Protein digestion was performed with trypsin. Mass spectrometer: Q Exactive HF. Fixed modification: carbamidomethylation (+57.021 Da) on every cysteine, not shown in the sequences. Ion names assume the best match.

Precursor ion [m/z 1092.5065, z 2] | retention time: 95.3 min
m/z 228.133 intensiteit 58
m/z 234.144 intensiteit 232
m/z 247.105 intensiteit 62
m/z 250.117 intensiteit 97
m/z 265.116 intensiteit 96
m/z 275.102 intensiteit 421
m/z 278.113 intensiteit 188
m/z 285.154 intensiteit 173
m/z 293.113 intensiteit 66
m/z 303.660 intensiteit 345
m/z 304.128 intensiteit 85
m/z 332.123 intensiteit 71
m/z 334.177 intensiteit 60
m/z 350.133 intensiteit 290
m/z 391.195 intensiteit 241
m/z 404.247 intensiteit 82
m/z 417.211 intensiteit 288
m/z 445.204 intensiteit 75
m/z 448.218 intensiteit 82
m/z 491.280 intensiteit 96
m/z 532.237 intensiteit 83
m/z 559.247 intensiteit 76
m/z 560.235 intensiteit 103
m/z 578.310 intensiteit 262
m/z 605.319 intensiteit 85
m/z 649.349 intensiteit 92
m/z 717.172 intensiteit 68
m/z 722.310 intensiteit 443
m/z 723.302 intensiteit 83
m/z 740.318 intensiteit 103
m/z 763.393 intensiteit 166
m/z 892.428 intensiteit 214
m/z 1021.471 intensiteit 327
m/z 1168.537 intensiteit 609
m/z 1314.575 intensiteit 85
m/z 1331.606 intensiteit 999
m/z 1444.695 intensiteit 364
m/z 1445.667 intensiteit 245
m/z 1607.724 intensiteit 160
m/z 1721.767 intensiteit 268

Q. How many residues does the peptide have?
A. The peptide is 19 residues long.

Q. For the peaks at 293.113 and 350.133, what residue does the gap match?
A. A gap of 57.020 fits glycine (G), residue mass 57.021.

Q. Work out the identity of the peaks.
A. int. IN at 228.133, y2+ at 234.144, int. NY-CO at 250.117, a2+ at 265.116, b2-H2O+ at 275.102, int. NY at 278.113, int. GIN at 285.154, b2+ at 293.113, b3-H2O+ at 332.123, int. YGI at 334.177, b3+ at 350.133, int. INY at 391.195, y4+ at 404.247, b4-H2O+ at 445.204, int. YGIN at 448.218, y5+ at 491.280, b5-H2O+ at 559.247, b5-NH3+ at 560.235, y6+ at 578.310, y7+ at 649.349, b6-H2O+ at 722.310, b6-NH3+ at 723.302, b6+ at 740.318, y8+ at 763.393, y9+ at 892.428, y10+ at 1021.471, y11+ at 1168.537, y12-NH3+ at 1314.575, y12+ at 1331.606, y13+ at 1444.695, y14+ at 1607.724, y15+ at 1721.767

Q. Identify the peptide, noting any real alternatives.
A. EYGINYIYFEENASSAVSK [secure, 99%]

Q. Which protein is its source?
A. Zinc ABC transporter substrate-binding protein AdcA (IGS65_001820, A0AAX1K462), residues 247 to 265.

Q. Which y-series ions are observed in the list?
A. y2, y4, y5, y6, y7, y8, y9, y10, y11, y12, y13, y14 and y15.